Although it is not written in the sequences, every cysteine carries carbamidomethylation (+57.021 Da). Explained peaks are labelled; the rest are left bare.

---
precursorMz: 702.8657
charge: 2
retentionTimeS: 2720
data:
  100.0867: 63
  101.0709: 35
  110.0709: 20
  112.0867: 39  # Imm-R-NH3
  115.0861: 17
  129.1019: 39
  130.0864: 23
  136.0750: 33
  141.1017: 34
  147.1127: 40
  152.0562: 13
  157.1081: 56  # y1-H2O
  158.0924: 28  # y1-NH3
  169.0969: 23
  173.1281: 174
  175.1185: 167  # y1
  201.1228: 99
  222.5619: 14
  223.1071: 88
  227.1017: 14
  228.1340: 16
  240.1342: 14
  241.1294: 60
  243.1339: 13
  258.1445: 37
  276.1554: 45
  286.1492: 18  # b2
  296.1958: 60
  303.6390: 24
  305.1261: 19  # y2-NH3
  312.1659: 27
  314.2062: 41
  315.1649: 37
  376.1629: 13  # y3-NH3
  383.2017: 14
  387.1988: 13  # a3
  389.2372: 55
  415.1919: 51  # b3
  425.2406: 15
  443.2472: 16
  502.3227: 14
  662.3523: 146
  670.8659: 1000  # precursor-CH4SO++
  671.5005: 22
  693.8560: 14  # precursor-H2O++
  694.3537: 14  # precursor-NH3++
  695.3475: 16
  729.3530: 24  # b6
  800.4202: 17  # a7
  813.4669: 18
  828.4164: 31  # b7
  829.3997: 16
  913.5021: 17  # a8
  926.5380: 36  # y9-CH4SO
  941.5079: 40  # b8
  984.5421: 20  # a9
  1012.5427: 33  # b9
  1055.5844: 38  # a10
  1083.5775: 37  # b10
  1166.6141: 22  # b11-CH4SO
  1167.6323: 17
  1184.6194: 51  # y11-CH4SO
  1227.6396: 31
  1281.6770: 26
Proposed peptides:
* REELSNVLAAM[Oxidation]R (prob. 0.99)
Mods: oxidation on M11
Chemical formula: C57H101N19O20S
Theoretical neutral mass: 1403.7191 Da
Precursor mass error: -1.6 ppm
Matched intensity: 54%
Cleavages seen: 8 of 11
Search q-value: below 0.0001
Protein: Large ribosomal subunit protein eL36 (RPL36, Q9Y3U8)
Organism: Homo sapiens
Neutral mass: 1403.717 Da

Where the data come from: Species in the dataset: Caenorhabditis elegans and Homo sapiens. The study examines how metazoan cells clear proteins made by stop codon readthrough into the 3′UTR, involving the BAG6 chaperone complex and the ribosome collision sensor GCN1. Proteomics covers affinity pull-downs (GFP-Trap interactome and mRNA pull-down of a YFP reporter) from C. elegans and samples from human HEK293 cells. The digest was prepared with trypsin. The measurements used Q Exactive HF as the mass spectrometer and HCD for fragmentation.